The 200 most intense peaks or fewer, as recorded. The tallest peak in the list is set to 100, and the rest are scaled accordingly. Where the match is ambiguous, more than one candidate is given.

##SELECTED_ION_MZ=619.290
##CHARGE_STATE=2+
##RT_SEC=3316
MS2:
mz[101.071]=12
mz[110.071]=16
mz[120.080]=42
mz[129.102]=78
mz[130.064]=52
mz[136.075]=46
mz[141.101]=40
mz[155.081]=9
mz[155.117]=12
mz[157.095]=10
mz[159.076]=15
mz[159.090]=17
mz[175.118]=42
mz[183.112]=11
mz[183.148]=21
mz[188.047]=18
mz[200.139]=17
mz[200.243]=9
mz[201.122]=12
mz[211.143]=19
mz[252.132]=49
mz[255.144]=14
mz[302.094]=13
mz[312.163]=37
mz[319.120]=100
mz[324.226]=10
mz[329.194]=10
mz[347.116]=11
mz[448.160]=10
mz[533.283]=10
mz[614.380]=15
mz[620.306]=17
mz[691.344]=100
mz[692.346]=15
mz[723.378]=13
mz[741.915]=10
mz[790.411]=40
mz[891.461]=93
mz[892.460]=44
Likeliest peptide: C(+57.02)WTVASGFGPR
Estimated probability: 99%
Formula: C55H80N16O15S
Calculated monoisotopic mass: 1236.5710 Da
Bond coverage: 6 of 10
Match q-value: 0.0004
Source protein: Nitroreductase family deazaflavin-dependent oxidoreductase (SCO7200, Q9K447)
Protein positions: 70-80
Protein's organism: Streptomyces coelicolor
Precursor neutral mass: 1236.565 Da
Interpreted peaks: 120.080 imm. F; 155.081 internal-GP; 159.076 internal-AS; 159.090 imm. W; 175.118 y1; 183.112 internal-TV-H2O; 201.122 internal-TV; 255.144 y2-NH3; 312.163 y3-NH3; 319.120 a2; 329.194 y3; 347.116 b2; 448.160 b3; 533.283 y5; 691.344 y7; 692.346 y7 isotope; 790.411 y8; 891.461 y9; 892.460 y9 isotope

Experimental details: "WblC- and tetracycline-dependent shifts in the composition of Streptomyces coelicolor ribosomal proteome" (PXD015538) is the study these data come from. The sample analysed here came from Streptomyces coelicolor A3(2). Experimental condition: strain: A3(2); material: 70S ribosome fraction; genotype: wblC deletion mutant; treatment: tetracycline; dose: 0.25 µg/ml; time: 2 h. Cleaved with trypsin. Setup: Q Exactive, HCD.